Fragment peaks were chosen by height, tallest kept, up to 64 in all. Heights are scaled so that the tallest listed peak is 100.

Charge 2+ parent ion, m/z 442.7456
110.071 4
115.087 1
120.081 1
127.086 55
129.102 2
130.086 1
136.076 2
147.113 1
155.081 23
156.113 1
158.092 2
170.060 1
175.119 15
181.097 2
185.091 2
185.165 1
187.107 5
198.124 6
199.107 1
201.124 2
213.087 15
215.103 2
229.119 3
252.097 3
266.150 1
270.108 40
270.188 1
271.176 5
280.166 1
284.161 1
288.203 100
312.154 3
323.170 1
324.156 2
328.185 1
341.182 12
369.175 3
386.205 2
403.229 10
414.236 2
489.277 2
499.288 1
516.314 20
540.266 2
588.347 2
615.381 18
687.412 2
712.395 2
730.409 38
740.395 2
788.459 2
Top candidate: GPDVIDIR
Chance of being right: 99%
Mods: none
Theoretical neutral mass: 883.4763 Da
Intensity explained: 90%
Source protein: Citrate synthase (gltA, Q1LKG8)
Organism: Cupriavidus metallidurans
Precursor neutral mass: 883.477 Da
Cleavage: one end was not made by the enzyme
Annotated peaks: 175.119 y1, 288.203 y2, 403.229 y3, 516.314 y4, 615.381 y5, 730.409 y6, 414.236 y7^2, 155.081 b2, 270.108 b3, 369.175 b4, 158.092 y1-NH3, 271.176 y2-NH3, 386.205 y3-NH3, 499.288 y4-NH3, 712.395 y6-H2O, 252.097 b3-H2O, 127.086 a2, 341.182 a4, 185.091 internal-PD-CO, 187.107 internal-DV-CO, 201.124 internal-ID-CO, 213.087 internal-PD, 215.103 internal-DV, 229.119 internal-ID, 312.154 internal-PDV, 328.185 internal-DVI, 540.266 internal-PDVID

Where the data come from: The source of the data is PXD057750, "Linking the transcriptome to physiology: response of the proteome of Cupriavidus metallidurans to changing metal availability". Organism: Cupriavidus metallidurans CH34. Recorded for this sample: medium: Tris-buffered mineral salt medium with sodium gluconate. Proteolysis was carried out with trypsin. The instrument in this experiment was Orbitrap Exploris 480; ions were fragmented by HCD.